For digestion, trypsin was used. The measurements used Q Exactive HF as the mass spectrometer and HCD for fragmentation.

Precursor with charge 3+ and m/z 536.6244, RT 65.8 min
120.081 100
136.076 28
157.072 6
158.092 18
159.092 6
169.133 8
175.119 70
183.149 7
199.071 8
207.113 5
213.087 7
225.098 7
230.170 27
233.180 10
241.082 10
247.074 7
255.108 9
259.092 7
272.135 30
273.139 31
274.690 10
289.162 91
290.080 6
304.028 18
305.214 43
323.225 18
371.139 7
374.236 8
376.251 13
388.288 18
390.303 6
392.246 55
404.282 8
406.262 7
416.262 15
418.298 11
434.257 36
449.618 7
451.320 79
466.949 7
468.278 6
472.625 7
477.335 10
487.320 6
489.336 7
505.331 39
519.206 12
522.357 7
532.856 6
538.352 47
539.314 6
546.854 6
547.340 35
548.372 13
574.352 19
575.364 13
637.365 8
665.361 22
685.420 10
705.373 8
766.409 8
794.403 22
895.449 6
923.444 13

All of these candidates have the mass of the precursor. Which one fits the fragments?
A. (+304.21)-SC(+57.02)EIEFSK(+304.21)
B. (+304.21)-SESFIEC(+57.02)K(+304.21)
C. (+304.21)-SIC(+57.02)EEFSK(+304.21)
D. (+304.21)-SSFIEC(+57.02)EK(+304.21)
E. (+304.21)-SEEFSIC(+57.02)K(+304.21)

C, that is, (+304.21)-SIC(+57.02)EEFSK(+304.21). A count of matched b and y ions gives 6 for A, 2 for B, 8 for C, 2 for D and 2 for E.

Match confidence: almost certain
Peak annotations: immonium F 120.081 | cleaved tag 305.214 | b1 392.246 | y1 451.320 | a2 477.335 | b2-H2O 487.320 | b2 505.331 | y2 538.352 | a3 637.365 | b3 665.361 | y3 685.420 | a4 766.409 | b4 794.403 | a5 895.449 | b5 923.444